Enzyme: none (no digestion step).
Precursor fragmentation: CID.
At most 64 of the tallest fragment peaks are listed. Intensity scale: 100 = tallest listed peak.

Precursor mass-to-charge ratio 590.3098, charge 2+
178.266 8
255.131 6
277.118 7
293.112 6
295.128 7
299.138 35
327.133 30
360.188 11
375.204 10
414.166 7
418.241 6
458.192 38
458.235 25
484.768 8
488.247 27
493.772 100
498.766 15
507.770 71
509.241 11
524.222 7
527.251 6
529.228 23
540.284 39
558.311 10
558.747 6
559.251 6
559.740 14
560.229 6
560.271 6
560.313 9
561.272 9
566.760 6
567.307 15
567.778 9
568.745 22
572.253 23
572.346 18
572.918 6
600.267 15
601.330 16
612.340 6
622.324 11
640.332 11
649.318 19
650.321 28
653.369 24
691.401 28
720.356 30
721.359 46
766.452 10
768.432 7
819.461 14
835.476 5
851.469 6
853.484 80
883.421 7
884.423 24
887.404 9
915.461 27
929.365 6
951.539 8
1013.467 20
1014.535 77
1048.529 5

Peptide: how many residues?
The peptide has 9 residues.

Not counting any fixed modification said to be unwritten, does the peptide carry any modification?
Yes. On the peptide: oxidation on M7.

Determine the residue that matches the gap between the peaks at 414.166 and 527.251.
The peaks are 113.085 apart, matching leucine or isoleucine (L/I) with residue mass 113.084.

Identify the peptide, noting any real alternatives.
YYSLIKM(ox)VF (0.99)

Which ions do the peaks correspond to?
{"853.484": "y7", "1014.535": "b8", "507.770": "b8^2", "540.284": "y4", "299.138": "a2", "327.133": "b2", "915.461": "b7", "458.235": "b7^2", "653.369": "y5", "498.766": "b8-18^2", "640.332": "b5", "622.324": "b5-18", "509.241": "b4-18", "558.311": "prec-64^2", "766.452": "y6", "375.204": "KM(ox)V internal", "414.166": "b3", "768.432": "b6", "851.469": "b7-64", "527.251": "b4", "418.241": "y7-18^2", "612.340": "a5", "835.476": "y7-18"}
Probably mixed in: VYSEVAAYEF, charge 2, m/z 589.27; its peaks: y2 295.128, y3 458.192, y4 529.228, y5 600.267, b6 649.318, b7 720.356, b8 883.421